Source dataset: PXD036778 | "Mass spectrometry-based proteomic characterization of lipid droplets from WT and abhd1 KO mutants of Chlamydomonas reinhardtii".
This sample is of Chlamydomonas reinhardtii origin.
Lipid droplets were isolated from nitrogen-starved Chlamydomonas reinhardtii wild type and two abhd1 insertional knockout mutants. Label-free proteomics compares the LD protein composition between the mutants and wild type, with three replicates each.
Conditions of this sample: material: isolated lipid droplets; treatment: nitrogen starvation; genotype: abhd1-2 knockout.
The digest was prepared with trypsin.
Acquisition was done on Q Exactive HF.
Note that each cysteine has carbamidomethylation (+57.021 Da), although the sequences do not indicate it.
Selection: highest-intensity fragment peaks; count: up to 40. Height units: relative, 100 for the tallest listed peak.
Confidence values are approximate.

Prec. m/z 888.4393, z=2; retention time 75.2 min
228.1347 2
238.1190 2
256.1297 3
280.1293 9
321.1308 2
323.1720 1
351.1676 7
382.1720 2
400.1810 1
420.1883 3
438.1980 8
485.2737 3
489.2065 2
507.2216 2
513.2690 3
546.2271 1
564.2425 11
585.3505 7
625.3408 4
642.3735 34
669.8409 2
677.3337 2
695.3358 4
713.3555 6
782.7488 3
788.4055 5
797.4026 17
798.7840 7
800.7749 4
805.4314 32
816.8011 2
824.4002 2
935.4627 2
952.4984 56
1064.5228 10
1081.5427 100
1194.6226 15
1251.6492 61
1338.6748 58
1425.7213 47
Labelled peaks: 585.3505 (y5), 642.3735 (y6 +G), 805.4314 (y7 +Y), 952.4984 (y8 +F), 1081.5427 (y9 +E), 1194.6226 (y10 +I), 1251.6492 (y11 +G), 1338.6748 (y12 +S), 669.8409 (y12++), 1425.7213 (y13 +S), 713.3555 (y13++), 797.4026 (y15++ +PA), 280.1293 (b3 +(pyro)-QAP), 351.1676 (b4 +A), 438.1980 (b5 +S), 695.3358 (b8 +SGI), 625.3408 (y6-NH3), 788.4055 (y7-NH3), 935.4627 (y8-NH3), 1064.5228 (y9-NH3), 824.4002 (y16-NH3++), 420.1883 (b5-H2O), 507.2216 (b6-H2O), 564.2425 (b7-H2O), 677.3337 (b8-H2O), 323.1720 (a4), 238.1190 (int. PAS-H2O), 256.1297 (int. PAS), 400.1810 (int. PASSG), 513.2690 (int. PASSGI)
Shortlist:
1. (pyro)-QAPASSGIEFYGPNRAK [almost certain, 99%]
Cleavages seen: 11 of 16 | Source protein: Chlorophyll a-b binding protein, chloroplastic (LhcII-1.3, Q93WL4) | Protein positions: 31-47 | Species: Chlamydomonas reinhardtii | Order taken from the database: Q1-A2, P13-K17